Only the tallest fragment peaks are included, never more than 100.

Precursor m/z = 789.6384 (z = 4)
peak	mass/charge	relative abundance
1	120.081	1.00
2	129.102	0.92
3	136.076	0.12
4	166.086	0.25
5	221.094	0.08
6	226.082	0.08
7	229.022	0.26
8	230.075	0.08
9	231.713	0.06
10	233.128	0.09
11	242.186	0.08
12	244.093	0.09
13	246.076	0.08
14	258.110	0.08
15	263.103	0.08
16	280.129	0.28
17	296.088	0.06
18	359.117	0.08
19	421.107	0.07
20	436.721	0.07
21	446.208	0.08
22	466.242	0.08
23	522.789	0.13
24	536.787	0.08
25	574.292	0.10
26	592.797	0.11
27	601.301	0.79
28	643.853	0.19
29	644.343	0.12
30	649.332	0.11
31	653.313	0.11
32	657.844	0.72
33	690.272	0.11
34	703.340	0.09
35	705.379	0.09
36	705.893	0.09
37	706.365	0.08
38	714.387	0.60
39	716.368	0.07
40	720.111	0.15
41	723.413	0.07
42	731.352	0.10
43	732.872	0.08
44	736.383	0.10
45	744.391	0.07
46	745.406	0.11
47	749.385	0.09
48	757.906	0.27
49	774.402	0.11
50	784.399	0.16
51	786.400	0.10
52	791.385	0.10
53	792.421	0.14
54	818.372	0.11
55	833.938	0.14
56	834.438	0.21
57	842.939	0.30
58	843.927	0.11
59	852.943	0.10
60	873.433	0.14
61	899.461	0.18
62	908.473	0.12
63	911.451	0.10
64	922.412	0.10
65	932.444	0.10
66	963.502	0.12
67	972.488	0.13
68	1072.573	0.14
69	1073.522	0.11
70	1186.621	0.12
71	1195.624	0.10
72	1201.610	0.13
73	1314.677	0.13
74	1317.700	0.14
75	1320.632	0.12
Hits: {"KLC[Carbamidomethyl]ARENSIEILSSTIKPYNAEDNENF": "90%"}
Modifications: carbamidomethylation on C3
Formula: C135H215N37O48S
Theoretical neutral mass: 3154.5241 Da
Precursor error: +0.1 ppm
Explained intensity: 51%
Bonds covered: 10 of 26
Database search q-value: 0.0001
Protein's organism: Homo sapiens
Order not fixed by the main ion series: K1-L2, C3-N7, S8-I9, S14-I16, K17-E25
Peak labels: 166.09 y1+ +F, 280.13 y2+ +N, 242.19 b2+ +KL, 436.72 b7++, 1072.57 b9+ +SI, 536.79 b9++, 1201.61 b10+ +E, 601.30 b10++, 1314.68 b11+ +I, 657.84 b11++, 714.39 b12++ +L, 757.91 b13++ +S, 908.47 b16++ +STI, 263.10 y2-NH3+, 592.80 b10-NH3++, 649.33 b11-NH3++, 705.38 b12-H2O++, 749.39 b13-NH3++, 792.42 b14-H2O++, 842.94 b15-H2O++, 1186.62 b21-NH3++, 226.08 internal-EN-H2O, 230.08 internal-DN, 244.09 internal-EN, 359.12 internal-EDN, 690.27 internal-PYNAED, 120.08 F immonium, 136.08 Y immonium

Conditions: Material from Homo sapiens was analysed. The peptides result from digestion with Lys-N. These are HCD spectra acquired on Orbitrap Eclipse.